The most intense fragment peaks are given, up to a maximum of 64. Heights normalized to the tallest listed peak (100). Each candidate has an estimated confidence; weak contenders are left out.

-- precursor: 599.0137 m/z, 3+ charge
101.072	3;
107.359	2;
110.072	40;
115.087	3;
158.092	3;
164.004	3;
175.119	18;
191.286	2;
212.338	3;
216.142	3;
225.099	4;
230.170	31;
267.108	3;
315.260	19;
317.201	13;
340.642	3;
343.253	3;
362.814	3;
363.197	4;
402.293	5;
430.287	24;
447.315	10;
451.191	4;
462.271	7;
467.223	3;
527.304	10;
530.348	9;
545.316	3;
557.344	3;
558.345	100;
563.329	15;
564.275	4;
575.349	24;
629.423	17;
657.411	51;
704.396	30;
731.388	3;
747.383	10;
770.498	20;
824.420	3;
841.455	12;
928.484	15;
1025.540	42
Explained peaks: 558.345 b3; 657.411 b4; 1025.540 y9; 110.072 H immonium; 230.170 intact tag; 704.396 y6; 430.287 b2; 575.349 y5; 770.498 b5; 175.119 y1; 629.423 a4; 928.484 y8; 317.201 b1; 841.455 y7; 530.348 a3; 462.271 y4; 402.293 a2; 564.275 internal PSHEL; 225.099 internal SH; 451.191 internal PSHE; 363.197 y3; 824.420 y7-NH3; 101.072 Q immonium; 557.344 y5-H2O; 267.108 internal HE; 158.092 y1-NH3; 467.223 internal SHEL
Peptide: (tmt)-SIQVLPSHELVSTR
Certainty: high, 99%
PTMs: a TMT 6/10/11-plex tag on the N-terminus
Calculated monoisotopic mass: 1794.0202 Da
Precursor error: -0.5 ppm
Share of listed intensity explained: 84%
Bonds covered: 12 of 13
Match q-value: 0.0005
Protein's organism: Homo sapiens
Precursor neutral mass: 1794.019 Da
Order not shown by the fragments: S12-T13

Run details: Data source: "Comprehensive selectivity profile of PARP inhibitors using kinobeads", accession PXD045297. The sample originates from Homo sapiens. Experimental condition: material: lysate mix of HEK293, K-562, HepG2 cells and placenta; method: kinobeads pull-down, TMT labelled. Cleavage enzyme: trypsin.